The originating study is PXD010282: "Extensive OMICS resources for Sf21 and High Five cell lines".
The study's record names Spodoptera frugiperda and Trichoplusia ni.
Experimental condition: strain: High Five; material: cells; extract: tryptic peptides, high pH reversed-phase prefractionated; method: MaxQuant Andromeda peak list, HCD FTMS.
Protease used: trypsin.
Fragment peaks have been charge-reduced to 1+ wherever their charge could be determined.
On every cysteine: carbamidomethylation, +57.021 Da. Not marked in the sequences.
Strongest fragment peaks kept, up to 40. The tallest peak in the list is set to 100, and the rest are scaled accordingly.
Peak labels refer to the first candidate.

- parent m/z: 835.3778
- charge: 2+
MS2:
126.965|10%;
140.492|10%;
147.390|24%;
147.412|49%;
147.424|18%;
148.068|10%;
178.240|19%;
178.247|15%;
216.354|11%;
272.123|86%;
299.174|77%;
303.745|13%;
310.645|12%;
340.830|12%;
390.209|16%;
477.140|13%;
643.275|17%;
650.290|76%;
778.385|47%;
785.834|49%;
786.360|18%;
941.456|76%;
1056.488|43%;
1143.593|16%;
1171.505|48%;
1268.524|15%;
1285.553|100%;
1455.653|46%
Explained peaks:
mz,ion
390.209,y3
650.290,y5
778.385,y6
941.456,y7
1056.488,y8
1171.505,y9
1285.553,y10
643.275,y10++
1455.653,y12
785.834,y13++
272.123,b3
1268.524,y10-NH3
Match: VDGLNDDYKMESQR - very strong
Molecular formula: C68H108N20O27S
Calculated mass: 1668.7413 Da
Precursor mass error: -0.2 ppm
Intensity explained: 65%
Backbone bonds with an ion: 10 of 13
Neutral mass: 1668.741 Da
Order not shown by the fragments: M10-E11, S12-R14